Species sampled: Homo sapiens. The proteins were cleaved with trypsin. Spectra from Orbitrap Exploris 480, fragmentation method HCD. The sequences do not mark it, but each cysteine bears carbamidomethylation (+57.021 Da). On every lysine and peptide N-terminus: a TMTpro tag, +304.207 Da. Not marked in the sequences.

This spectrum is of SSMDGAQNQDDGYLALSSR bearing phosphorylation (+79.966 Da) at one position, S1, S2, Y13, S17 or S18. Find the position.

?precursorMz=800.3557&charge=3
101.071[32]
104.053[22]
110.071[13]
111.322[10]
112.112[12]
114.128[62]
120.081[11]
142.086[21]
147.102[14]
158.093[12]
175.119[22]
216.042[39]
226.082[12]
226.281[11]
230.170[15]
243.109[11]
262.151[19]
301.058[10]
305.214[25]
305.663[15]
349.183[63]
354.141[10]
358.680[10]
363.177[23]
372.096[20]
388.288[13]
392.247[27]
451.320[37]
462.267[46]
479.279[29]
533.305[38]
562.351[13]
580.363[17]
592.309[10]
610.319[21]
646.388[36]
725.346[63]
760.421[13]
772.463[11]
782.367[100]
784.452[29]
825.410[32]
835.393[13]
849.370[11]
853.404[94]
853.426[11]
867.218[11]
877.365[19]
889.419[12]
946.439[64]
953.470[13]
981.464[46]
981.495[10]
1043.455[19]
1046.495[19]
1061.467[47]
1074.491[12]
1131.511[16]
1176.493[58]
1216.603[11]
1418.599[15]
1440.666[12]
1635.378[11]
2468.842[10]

Assigned site Y13: SSMDGAQNQDDGY[+79.9663]LALSSR. The observation of y3 at 349.183, y4 at 462.267 and y5 at 533.305 is consistent with Y13 and inconsistent with S17. y3 at 349.183, y4 at 462.267 and y5 at 533.305 will fit Y13 but will not fit S18. Fits Y13, not S2: b5 at 782.367, b6 at 853.404 and y8 at 946.439.

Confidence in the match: 99%
Peaks accounted for:
| m/z | ion |
|---|---|
| 101.07 | immonium Q |
| 104.05 | immonium M |
| 158.09 | y1-NH3 |
| 175.12 | y1 |
| 216.04 | immonium Y(ph) |
| 243.11 | int(QN) |
| 262.15 | y2 |
| 301.06 | int(GY[+79.9663]) |
| 305.21 | intact tag |
| 349.18 | y3 |
| 392.25 | b1 |
| 462.27 | y4 |
| 479.28 | b2 |
| 533.31 | y5 |
| 592.31 | b3-H2O |
| 610.32 | b3 |
| 646.39 | y6 |
| 725.35 | b4 |
| 782.37 | b5 |
| 825.41 | a6 |
| 835.39 | b6-H2O |
| 853.40 | b6 |
| 889.42 | y7 |
| 946.44 | y8 |
| 953.47 | a7 |
| 981.46 | b7 |
| 1043.46 | y9-H2O |
| 1061.47 | y9 |
| 1176.49 | y10 |
| 1418.60 | y12 |